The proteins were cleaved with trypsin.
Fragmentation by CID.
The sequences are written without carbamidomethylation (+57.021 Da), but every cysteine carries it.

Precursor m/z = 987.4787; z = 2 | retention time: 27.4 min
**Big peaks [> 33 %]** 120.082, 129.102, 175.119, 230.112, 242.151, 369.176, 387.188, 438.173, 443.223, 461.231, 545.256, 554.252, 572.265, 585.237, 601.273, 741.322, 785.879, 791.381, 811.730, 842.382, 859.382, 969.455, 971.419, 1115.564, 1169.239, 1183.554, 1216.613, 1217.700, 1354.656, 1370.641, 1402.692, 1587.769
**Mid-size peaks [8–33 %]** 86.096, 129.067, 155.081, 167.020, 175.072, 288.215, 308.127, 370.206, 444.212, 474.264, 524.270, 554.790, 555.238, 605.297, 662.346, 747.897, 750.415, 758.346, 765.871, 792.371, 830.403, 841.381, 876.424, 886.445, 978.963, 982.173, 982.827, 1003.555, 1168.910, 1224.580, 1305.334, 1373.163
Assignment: N[Deamidated]SIAGQWTQPVWMGELR 0.98
Molecular formula: C88H132N24O26S | Calculated mass: 1972.9465 Da | Error: -1.9 ppm | Bond coverage: 10 of 16 | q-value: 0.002
Assigned peaks:
175.12,y1
474.26,y4
605.30,y5
791.38,y6
1115.56,y9
1216.61,y10
1402.69,y11
765.87,y12^2+
1587.77,y13
886.45,y15^2+
387.19,b4
444.21,b5
572.27,b6
758.35,b7
859.38,b8
1183.55,b11
785.88,y13-17^2+
369.18,b4-18
554.25,b6-18
555.24,b6-17
741.32,b7-17
841.38,b8-18
842.38,b8-17
969.46,b9-18
175.07,a2
978.96,precursor-17^2+
230.11,TQ internal
242.15,IAG internal
370.21,IAGQ internal
86.10,imm L/I